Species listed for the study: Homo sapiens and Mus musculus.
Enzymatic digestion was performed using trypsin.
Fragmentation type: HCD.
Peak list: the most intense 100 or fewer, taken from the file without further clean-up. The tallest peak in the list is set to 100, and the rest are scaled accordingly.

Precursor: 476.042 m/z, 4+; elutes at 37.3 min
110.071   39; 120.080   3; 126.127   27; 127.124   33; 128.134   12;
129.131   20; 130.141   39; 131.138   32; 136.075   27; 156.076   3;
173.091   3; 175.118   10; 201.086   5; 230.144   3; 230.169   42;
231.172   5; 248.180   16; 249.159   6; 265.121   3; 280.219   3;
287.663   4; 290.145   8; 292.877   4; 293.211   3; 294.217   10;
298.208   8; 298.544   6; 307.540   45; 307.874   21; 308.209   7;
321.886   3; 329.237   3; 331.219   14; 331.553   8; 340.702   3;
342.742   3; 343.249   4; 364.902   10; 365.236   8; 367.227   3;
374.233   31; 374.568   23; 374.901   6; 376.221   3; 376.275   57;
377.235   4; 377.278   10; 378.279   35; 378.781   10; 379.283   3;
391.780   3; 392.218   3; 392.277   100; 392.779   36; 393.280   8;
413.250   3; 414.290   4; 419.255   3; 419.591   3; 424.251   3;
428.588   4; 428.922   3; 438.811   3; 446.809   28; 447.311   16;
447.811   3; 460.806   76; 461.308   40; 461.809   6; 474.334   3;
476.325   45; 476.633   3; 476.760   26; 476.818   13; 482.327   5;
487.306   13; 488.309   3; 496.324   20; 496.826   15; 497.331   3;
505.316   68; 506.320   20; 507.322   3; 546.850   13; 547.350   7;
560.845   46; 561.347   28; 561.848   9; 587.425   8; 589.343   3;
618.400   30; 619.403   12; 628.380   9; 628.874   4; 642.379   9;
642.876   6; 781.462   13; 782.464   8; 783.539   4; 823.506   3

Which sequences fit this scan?
[+229.1629]-K[+229.1629]PVHAEYLEK[+229.1629], almost certain

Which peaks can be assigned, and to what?
mz,ion
110.071,H immonium
126.127,tag reporter
127.124,tag reporter
128.134,tag reporter
129.131,tag reporter
130.141,tag reporter
131.138,tag reporter
136.075,Y immonium
173.091,internal AE-CO
201.086,internal AE
230.169,tag ion
231.172,tag ion+i
294.217,b1^2
307.540,b4^3
307.874,b4^3+i
308.209,b4^3+2i
331.219,b5^3
331.553,b5^3+i
342.742,b2^2
374.233,b6^3
374.568,b6^3+i
374.901,b6^3+2i
376.275,y1
377.278,y1+i
392.277,b3^2
392.779,b3^2+i
393.280,b3^2+2i
428.588,b7^3
428.922,b7^3+i
460.806,b4^2
461.308,b4^2+i
461.809,b4^2+2i
487.306,y2-H2O
488.309,y2-H2O+i
496.324,b5^2
496.826,b5^2+i
497.331,b5^2+2i
505.316,y2
506.320,y2+i
507.322,y2+2i
560.845,b6^2
561.347,b6^2+i
561.848,b6^2+2i
587.425,b1
618.400,y3
619.403,y3+i
642.379,b7^2
642.876,b7^2+i
781.462,y4
782.464,y4+i

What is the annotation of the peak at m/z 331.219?
Ion b5^3 is the peak at m/z 331.219: the first 5 residues (KPVHA), charge 3+.